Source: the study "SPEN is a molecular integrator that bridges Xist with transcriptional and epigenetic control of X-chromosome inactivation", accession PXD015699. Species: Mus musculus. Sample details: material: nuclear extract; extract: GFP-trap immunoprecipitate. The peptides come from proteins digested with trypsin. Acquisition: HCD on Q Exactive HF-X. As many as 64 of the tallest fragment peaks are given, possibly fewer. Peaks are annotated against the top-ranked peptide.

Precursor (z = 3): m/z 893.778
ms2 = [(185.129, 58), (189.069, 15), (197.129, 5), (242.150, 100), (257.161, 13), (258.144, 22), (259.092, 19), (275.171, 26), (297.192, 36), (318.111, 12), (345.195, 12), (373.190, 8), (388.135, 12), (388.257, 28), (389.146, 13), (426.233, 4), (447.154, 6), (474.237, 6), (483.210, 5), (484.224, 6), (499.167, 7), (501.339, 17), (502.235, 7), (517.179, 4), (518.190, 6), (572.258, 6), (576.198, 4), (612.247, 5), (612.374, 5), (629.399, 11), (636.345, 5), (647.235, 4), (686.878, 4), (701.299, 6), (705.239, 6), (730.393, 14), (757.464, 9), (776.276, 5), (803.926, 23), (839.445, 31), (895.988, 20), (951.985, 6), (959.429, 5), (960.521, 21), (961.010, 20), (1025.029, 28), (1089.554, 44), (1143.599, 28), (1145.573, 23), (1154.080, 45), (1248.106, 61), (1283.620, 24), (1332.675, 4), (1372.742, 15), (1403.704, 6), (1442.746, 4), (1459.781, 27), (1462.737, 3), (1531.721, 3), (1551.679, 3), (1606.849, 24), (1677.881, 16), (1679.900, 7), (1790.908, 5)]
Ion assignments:
- 242.15: b3
- 1248.11: y21++
- 185.13: b2
- 1154.08: y19++
- 1089.55: y18++
- 839.45: y14++
- 1143.60: y9
- 388.26: y3
- 1025.03: y17++
- 1459.78: y12
- 275.17: y2
- 1283.62: y22++
- 1606.85: y13
- 803.93: y13++
- 1145.57: y19-NH3++
- 258.14: y2-NH3
- 895.99: y15++
- 259.09: int. EE
- 501.34: y4
- 1677.88: y14
- 189.07: int. GM
- 1372.74: y11
- 730.39: y12++
- 257.16: y2-H2O
- 389.15: int. AGME
- 318.11: int. GME
- 345.20: a4
- 388.14: int. EEE
- 629.40: y5
- 757.46: y6
- 373.19: b4
- 502.24: b5
- 474.24: a5
- 447.15: int. GMEE
- 484.22: b5-H2O
- 951.99: y16-NH3++
- 636.35: y10++
- 612.37: y5-NH3
- 686.88: y11++
- 517.18: int. EEEE
- 1442.75: y12-NH3
Rank 1: LAGMEEEELAFSTKEEQQQLLQK, 0.99
Cleavages seen: 18 of 22; Source protein: General transcription and DNA repair factor IIH helicase/translocase subunit XPB (Ercc3, P49135); Location: 694-716; Organism: Mus musculus